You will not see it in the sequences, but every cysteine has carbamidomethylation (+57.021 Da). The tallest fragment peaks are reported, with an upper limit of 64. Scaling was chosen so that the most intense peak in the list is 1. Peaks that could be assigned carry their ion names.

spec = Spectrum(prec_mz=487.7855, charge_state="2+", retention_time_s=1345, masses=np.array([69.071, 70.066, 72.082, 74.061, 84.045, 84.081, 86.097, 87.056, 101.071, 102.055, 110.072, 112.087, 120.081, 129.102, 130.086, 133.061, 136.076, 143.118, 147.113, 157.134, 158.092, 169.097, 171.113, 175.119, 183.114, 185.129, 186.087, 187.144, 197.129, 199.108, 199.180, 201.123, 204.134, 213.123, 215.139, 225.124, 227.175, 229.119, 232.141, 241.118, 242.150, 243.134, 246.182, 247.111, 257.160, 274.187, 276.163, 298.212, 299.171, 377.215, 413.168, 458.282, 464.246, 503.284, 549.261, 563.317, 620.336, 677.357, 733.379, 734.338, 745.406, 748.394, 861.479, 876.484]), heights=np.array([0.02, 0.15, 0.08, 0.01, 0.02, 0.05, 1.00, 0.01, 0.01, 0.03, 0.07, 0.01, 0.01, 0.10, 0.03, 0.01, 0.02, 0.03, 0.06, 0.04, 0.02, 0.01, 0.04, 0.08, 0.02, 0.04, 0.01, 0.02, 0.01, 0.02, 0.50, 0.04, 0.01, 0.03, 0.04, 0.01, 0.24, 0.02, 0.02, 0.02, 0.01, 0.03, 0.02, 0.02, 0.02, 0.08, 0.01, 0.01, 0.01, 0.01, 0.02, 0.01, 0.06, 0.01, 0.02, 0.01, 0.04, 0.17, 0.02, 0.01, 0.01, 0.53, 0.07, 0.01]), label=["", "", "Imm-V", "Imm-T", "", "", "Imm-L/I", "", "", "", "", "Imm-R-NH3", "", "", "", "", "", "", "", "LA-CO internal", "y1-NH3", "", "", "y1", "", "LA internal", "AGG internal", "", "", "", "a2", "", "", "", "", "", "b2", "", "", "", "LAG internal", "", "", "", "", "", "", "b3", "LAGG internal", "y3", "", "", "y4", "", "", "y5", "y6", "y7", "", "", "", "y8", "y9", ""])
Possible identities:
  ILAGGVSTTR (99%)
Chemical formula: C41H75N13O14
Monoisotopic mass: 973.5556 Da
Precursor mass error: +0.8 ppm
Share of listed intensity explained: 71%
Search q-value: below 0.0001
Taxon: Myxococcus xanthus
Observed mass: 973.556 Da
Order taken from the database: none

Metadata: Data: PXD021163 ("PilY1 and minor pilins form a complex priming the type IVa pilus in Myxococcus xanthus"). The sample under study is from Myxococcus xanthus DK 1622. Digestion was done with trypsin. Acquisition instrument: Q Exactive.